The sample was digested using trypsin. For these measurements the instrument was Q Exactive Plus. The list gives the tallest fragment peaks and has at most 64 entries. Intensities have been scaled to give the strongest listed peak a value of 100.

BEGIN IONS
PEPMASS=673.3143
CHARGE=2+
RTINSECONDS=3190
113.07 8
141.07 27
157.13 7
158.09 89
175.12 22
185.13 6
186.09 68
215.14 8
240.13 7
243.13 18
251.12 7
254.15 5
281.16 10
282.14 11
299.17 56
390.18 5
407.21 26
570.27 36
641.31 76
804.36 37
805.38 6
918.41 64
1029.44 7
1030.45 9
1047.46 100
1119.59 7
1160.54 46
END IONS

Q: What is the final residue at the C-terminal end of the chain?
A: Arginine, symbol R.

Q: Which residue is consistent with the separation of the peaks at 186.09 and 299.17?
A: The match is leucine or isoleucine (L/I): gap 113.08, residue mass 113.08.

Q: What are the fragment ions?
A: 175.12 [y1] | 407.21 [y3] | 570.27 [y4] | 641.31 [y5] | 918.41 [y7] | 1047.46 [y8] | 1160.54 [y9] | 186.09 [b2] | 299.17 [b3] | 390.18 [y3-NH3] | 1029.44 [y8-H2O] | 281.16 [b3-H2O] | 282.14 [b3-NH3] | 158.09 [a2] | 157.13 [AL-CO internal] | 185.13 [AL internal] | 215.14 [LE-CO internal] | 243.13 [LE internal]

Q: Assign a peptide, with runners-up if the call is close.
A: NALENYAYTMR (99%)

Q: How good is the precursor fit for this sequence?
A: The theoretical m/z is 673.3139, which gives an error of +0.6 ppm.

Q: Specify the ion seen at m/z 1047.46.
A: The peak at m/z 1047.46 is y8: the last 8 residues (ENYAYTMR), charge 1+.

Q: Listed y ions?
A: y1, y3, y4, y5, y7, y8 and y9.

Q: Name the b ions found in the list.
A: b2 and b3.